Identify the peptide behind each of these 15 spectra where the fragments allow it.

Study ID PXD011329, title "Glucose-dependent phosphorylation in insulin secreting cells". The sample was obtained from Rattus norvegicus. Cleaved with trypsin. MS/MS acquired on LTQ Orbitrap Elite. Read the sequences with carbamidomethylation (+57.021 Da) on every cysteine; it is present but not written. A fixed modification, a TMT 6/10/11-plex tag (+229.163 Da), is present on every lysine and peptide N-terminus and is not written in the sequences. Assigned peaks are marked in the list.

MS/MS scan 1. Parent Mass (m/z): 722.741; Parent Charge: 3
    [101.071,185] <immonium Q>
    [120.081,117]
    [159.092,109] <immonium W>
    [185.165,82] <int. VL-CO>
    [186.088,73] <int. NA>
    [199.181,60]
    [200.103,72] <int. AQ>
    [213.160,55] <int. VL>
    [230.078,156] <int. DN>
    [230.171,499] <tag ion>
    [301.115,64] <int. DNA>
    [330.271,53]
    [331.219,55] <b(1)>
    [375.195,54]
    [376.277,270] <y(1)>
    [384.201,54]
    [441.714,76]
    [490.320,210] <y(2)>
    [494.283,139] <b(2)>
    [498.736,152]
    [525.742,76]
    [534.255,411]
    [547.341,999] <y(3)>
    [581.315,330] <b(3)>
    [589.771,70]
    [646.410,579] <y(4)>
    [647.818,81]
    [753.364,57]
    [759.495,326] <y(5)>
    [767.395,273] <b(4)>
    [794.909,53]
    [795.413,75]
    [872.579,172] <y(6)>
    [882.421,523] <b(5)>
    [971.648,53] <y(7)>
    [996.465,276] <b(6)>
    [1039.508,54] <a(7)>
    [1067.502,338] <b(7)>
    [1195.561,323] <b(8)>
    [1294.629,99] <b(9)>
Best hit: TYSWDNAQVLLVGNK
Match probability: 0.50
Alternative assignments: TYSWDNAQVILVGNK, probability 0.50

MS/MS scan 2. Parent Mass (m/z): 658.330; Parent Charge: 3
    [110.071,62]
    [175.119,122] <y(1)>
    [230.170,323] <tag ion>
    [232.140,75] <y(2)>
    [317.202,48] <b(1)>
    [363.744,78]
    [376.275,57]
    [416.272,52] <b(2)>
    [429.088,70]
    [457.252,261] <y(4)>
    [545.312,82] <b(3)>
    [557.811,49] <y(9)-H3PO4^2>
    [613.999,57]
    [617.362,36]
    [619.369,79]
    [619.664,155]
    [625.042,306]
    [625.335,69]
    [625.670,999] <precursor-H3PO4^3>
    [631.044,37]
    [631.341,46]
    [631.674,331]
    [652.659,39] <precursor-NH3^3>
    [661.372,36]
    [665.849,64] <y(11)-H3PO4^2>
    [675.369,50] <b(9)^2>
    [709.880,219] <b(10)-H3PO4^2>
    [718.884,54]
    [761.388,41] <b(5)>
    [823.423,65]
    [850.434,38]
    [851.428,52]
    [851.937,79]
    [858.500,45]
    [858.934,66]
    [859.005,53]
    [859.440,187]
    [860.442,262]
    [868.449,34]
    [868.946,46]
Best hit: SVESEGSSKS(ph)PQGR
Match probability: 0.95
Alternative assignments: none
Mods: phosphorylation on S10 | Protein match: Similar to chromosome 13 open reading frame 7 (Predicted) (Obi1, A6HUB2) | Residues the ladder does not order: S4-E5, G6-K9, P11-Q12

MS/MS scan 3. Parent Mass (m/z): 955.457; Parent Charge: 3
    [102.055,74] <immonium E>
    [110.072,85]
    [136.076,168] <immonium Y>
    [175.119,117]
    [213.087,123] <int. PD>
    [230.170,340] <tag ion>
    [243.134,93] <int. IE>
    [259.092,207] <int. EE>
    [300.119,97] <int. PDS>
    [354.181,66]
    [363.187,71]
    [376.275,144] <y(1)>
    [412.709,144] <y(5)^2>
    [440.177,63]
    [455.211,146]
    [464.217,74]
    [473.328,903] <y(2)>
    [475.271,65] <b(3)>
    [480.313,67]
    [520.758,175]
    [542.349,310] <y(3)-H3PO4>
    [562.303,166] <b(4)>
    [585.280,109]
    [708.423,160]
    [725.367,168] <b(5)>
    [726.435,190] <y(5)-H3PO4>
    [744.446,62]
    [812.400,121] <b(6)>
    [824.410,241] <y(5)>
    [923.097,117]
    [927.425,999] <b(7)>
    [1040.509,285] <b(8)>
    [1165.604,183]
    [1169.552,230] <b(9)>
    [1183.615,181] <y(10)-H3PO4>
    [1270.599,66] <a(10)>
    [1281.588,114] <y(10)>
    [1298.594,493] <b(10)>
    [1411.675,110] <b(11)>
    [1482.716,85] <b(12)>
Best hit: SASSYSDIEEIATPDSSAPSS(ph)PK
Match probability: 0.98
Alternative assignments: none
Mods: phosphorylation on S21 | Residues the ladder does not order: S1-S3, P14-A18, P19-S21

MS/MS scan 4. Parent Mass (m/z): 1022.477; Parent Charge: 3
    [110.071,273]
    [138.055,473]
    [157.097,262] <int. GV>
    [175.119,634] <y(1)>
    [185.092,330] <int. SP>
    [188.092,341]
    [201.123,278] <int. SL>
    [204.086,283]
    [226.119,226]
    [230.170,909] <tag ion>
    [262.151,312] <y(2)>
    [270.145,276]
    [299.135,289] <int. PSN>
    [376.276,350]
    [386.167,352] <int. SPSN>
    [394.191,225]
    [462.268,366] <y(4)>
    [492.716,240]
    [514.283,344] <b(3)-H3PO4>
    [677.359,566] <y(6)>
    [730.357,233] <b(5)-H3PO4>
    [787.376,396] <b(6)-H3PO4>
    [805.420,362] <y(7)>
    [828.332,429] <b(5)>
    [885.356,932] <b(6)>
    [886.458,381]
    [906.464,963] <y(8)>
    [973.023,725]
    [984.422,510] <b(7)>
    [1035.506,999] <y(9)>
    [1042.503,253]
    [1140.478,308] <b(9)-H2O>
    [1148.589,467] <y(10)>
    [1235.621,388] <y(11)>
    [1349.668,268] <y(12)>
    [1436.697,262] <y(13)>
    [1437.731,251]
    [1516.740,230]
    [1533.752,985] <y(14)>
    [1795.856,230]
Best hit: SQS(ph)SEGVSSLSSSPSNSLETQSQSLSR
Match probability: 0.55
Alternative assignments: S(ph)QSSEGVSSLSSSPSNSLETQSQSLSR, probability 0.30; SQSS(ph)EGVSSLSSSPSNSLETQSQSLSR, probability 0.15

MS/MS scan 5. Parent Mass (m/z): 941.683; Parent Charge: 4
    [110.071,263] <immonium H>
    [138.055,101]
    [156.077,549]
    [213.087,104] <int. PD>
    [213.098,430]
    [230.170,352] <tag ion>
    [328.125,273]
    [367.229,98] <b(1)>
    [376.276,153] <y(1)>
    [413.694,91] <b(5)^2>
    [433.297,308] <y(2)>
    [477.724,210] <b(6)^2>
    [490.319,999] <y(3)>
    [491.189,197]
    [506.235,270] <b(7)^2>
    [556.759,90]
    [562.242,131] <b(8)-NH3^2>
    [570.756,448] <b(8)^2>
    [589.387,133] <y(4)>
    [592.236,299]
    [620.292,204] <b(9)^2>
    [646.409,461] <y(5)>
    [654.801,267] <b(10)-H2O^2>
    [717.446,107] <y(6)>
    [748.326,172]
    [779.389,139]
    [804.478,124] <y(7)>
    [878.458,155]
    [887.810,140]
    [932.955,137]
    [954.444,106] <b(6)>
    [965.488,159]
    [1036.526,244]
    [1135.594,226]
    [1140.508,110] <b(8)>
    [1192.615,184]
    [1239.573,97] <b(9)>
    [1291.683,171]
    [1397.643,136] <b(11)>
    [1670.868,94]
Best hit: HACNNQGEVSAPS(ph)PDLSCSPPSEASASAGVGGK
Match probability: 0.40
Alternative assignments: HACNNQGEVSAPSPDLSCS(ph)PPSEASASAGVGGK, probability 0.25; HACNNQGEVSAPSPDLSCSPPSEAS(ph)ASAGVGGK, probability 0.10; HACNNQGEVSAPSPDLS(ph)CSPPSEASASAGVGGK, probability 0.05

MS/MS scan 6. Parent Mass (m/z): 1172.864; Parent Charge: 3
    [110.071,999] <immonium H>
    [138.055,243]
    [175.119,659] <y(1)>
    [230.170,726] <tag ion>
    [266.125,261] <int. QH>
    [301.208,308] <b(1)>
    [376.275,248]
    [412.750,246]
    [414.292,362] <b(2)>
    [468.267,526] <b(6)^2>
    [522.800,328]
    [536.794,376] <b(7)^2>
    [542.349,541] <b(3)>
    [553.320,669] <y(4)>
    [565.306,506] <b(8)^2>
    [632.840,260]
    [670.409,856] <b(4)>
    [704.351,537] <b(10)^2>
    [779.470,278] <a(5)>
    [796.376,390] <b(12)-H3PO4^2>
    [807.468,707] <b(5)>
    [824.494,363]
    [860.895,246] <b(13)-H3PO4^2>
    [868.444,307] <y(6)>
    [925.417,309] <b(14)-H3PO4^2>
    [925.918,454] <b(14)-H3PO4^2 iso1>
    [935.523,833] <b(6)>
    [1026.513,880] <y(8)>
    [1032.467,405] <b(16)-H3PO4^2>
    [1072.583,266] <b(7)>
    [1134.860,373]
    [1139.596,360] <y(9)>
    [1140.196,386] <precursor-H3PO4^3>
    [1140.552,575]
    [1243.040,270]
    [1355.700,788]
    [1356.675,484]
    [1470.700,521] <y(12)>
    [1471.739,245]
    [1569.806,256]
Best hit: ALQQHQHGYDS(ph)DEEVDSELGTWEHQLR
Match probability: 0.99
Alternative assignments: none
Mods: phosphorylation on S11 | Residues the ladder does not order: Y9-D10, S11-V15, D16-E18, G20-T21, W22-E23, H24-L26

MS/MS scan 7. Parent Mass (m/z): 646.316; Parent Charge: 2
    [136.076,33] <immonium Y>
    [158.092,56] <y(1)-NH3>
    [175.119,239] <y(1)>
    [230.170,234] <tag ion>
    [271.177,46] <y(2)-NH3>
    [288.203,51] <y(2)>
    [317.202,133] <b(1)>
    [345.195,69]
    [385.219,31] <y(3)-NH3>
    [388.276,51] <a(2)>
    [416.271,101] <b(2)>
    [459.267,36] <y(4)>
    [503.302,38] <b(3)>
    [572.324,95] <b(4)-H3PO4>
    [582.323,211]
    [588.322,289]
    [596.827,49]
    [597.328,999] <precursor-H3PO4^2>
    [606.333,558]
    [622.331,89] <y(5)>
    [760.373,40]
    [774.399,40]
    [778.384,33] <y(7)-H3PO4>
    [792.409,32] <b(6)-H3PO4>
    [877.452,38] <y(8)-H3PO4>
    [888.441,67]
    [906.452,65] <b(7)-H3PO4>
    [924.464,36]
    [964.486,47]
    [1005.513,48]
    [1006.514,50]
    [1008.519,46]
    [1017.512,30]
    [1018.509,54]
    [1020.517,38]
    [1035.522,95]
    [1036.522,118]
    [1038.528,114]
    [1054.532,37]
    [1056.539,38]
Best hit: SVSS(ph)YGNIR
Match probability: 0.95
Alternative assignments: none
Mods: phosphorylation on S4 | Protein match: Regulatory associated protein of MTOR, complex 1 (Rptor, D3ZDU2) | Residues the ladder does not order: G6-N7

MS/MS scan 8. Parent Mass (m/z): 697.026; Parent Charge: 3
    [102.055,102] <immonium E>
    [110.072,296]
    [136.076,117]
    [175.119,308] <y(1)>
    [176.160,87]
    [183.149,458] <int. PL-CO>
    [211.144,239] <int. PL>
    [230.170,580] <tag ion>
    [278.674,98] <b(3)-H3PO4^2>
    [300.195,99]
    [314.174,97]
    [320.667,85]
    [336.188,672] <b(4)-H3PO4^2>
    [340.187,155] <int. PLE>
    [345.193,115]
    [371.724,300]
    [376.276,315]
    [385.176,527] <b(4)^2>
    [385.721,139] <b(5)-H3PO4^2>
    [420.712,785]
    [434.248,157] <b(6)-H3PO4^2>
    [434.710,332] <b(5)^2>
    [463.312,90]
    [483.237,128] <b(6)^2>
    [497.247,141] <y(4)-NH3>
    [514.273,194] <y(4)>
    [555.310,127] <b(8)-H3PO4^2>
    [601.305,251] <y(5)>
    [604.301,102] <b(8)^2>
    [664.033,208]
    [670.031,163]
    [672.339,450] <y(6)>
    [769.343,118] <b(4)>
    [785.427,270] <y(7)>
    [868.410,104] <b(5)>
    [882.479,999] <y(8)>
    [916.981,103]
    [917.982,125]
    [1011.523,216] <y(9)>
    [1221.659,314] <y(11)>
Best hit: RTS(ph)DVPLEPLASPNQR
Match probability: 0.65
Alternative assignments: RT(ph)SDVPLEPLASPNQR, probability 0.30

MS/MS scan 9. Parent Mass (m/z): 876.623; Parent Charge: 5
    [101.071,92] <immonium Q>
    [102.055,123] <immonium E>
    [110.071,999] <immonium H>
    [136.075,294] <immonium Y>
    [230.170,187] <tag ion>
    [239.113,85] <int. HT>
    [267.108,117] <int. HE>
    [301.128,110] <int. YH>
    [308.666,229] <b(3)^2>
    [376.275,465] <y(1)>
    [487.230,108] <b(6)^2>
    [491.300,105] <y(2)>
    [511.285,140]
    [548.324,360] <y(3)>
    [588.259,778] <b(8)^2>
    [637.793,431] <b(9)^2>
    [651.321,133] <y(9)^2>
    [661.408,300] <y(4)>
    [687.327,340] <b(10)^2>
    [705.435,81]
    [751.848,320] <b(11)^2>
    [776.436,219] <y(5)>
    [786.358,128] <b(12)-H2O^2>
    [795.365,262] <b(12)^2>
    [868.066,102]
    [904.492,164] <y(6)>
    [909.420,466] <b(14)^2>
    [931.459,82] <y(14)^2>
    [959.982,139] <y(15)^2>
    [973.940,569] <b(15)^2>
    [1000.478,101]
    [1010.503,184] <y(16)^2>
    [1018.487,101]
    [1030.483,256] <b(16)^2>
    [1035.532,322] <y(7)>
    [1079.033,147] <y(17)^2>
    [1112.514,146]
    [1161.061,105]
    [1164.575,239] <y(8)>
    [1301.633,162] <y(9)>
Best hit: RDDNNESDVVESLDEIYHTGTFAQIHEMQDLGDK
Match probability: 0.99
Alternative assignments: none
Mods: only the fixed ones | Protein match: Lon protease homolog, mitochondrial (Lonp1, Q924S5) | Residues the ladder does not order: R1-D3, N4-E6, S7-D8, L13-D14, T21-I25

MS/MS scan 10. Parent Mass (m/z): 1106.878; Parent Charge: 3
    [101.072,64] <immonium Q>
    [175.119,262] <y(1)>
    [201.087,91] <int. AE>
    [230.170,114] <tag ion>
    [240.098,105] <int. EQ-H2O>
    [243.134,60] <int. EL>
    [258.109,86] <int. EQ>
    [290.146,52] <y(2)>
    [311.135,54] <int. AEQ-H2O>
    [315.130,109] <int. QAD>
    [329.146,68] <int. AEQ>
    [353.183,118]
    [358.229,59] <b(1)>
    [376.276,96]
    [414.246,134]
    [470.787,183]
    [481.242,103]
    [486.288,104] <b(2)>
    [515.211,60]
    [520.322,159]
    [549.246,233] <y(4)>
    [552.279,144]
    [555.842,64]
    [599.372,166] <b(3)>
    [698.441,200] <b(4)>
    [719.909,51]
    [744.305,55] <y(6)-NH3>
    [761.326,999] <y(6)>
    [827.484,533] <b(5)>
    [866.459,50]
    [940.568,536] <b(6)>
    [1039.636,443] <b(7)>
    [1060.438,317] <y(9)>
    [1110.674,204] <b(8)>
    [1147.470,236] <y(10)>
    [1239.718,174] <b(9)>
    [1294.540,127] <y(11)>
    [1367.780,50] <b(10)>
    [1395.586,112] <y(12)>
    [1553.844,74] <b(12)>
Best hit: QQLVELVAEQADLEQTFSPSDPDCVDR
Match probability: 0.99
Alternative assignments: none
Mods: only the fixed ones | Protein match: Apoptosis inhibitor 5 (Api5, B1WC49) | Residues the ladder does not order: A11-D12, L13-Q15, P19-D21, P22-D23, C24-V25

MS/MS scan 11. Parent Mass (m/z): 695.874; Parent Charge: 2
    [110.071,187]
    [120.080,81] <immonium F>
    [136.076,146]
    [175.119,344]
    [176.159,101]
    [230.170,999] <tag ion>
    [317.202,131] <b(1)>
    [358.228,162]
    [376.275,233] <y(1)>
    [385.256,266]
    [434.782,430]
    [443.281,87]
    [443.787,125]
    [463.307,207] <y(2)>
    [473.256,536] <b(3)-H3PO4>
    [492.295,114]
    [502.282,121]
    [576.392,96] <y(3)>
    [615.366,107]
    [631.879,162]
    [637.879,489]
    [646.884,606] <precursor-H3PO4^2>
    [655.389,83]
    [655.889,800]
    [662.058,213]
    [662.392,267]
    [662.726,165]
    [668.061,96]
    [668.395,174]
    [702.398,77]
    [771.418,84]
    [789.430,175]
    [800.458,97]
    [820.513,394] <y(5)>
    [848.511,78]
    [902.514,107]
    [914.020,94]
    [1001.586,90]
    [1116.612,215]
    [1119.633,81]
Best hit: SSS(ph)PFLSK
Match probability: 0.85
Alternative assignments: SS(ph)SPFLSK, probability 0.15
Mods: phosphorylation on S3 | Protein match: Cyclin-dependent kinase 12 (Cdk12, Q3MJK5) | Residues the ladder does not order: S2-S3, P4-F5

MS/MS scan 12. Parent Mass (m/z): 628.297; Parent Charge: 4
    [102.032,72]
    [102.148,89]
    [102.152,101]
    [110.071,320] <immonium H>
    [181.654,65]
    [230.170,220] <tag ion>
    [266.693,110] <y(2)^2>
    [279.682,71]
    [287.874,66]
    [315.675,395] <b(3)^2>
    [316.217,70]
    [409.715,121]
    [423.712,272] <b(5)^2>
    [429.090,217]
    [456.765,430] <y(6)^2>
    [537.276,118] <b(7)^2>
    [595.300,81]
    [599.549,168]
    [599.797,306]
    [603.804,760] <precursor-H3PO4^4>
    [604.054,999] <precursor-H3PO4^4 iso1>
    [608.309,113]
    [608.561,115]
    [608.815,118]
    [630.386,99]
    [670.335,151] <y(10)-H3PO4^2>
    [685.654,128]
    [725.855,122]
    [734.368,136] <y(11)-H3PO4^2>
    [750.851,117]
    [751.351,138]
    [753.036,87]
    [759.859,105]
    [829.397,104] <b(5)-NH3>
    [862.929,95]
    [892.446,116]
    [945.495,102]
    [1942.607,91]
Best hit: REDSEVQNES(ph)DGHADRK
Match probability: 0.90
Alternative assignments: none
Mods: phosphorylation on S10 | Protein match: Protein IWS1 homolog (Iws1, Q3SWT4) | Residues the ladder does not order: R1-D3, S4-E5, V6-Q7, N8-D11, G12-D15, R16-K17

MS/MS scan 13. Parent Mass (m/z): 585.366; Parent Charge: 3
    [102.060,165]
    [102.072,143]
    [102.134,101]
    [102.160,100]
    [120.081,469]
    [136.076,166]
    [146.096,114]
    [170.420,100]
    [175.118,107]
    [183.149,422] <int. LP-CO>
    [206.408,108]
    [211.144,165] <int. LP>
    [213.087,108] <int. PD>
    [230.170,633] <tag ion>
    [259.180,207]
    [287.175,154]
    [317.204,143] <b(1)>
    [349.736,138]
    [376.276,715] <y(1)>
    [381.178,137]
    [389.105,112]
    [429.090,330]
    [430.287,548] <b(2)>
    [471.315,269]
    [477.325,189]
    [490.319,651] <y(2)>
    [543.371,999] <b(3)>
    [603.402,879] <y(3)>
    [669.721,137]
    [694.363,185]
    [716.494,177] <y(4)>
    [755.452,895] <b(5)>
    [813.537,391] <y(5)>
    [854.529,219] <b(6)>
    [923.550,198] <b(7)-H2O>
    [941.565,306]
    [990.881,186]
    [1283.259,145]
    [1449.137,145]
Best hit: SLLPDVSPILNK
Match probability: 0.99
Alternative assignments: none
Mods: only the fixed ones | Protein match: ST8 alpha-N-acetyl-neuraminide alpha-2,8-sialyltransferase 3 (St8sia3, G3V8D0) | Residues the ladder does not order: P4-D5

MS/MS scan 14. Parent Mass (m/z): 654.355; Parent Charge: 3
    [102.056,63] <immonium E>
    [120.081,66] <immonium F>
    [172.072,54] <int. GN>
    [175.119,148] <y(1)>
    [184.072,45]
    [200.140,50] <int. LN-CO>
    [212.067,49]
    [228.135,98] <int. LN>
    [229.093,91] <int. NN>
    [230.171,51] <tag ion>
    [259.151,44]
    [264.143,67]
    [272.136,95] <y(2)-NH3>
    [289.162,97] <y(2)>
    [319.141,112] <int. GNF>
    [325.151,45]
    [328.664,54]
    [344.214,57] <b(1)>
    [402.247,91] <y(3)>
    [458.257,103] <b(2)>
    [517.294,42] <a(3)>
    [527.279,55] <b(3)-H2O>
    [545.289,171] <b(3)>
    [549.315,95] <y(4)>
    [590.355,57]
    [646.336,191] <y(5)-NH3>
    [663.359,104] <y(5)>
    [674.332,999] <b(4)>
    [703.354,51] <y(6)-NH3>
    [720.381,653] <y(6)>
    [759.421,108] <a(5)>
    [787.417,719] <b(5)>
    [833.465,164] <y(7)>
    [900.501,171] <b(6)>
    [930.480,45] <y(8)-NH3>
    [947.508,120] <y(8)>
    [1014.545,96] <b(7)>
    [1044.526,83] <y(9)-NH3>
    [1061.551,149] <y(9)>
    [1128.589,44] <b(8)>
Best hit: NNSELLNNLGNFINR
Match probability: 0.99
Alternative assignments: none
Mods: only the fixed ones | Protein match: Methionine--tRNA ligase, cytoplasmic (Mars1, D3Z941) | Residues the ladder does not order: none

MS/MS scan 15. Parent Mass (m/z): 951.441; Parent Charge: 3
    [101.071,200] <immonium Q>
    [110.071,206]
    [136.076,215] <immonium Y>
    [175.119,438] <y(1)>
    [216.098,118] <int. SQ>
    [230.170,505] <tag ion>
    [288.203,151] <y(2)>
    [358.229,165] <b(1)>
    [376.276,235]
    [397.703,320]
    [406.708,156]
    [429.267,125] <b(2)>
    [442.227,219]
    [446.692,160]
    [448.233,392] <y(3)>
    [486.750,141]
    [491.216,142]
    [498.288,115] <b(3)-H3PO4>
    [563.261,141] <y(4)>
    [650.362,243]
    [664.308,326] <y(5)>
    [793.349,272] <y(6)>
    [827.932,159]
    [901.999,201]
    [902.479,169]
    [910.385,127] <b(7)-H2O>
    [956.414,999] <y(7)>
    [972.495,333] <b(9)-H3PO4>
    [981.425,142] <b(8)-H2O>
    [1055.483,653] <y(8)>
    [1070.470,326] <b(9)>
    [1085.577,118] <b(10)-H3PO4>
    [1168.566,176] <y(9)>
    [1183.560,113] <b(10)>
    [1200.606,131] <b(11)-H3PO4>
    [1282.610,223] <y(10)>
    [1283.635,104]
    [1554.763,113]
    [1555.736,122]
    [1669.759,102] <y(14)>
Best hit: QAS(ph)SGTSAALDGSQNLVYETDCLR
Match probability: 0.70
Alternative assignments: QASS(ph)GTSAALDGSQNLVYETDCLR, probability 0.20
Protein match: Golgin B1 (Golgb1, G3V6A8)